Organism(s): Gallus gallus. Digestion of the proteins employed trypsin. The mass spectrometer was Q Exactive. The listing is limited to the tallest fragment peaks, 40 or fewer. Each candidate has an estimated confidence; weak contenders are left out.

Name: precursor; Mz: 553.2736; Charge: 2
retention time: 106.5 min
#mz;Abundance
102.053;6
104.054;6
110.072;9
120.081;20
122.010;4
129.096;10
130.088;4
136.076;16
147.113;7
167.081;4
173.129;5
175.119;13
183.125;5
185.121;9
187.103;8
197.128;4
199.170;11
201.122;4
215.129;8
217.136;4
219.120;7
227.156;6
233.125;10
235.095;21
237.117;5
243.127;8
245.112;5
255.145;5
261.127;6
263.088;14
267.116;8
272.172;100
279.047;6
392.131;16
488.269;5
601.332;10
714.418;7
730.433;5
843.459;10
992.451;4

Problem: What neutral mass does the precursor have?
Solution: Result 1104.533 Da; calc: (m/z − 1.00728) × 2.

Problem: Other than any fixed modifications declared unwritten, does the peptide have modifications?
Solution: Yes, the peptide has methylthio (MMTS) blocking on C2.

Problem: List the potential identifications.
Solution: LC(+45.99)ELLTDPR (0.99)

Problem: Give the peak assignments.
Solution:
- 175.119: y_1
- 272.172: y_2
- 601.332: y_5
- 714.418: y_6
- 843.459: y_7
- 992.451: y_8
- 263.088: b_2
- 392.131: b_3
- 255.145: y_2-NH3
- 235.095: a_2
- 279.047: internal C(+45.99)E

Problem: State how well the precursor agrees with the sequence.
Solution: Calculated m/z 553.2727 implies an error of +1.7 ppm.

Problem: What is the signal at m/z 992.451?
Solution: m/z 992.451 is y_8: the last 8 residues (CELLTDPR), charge 1+.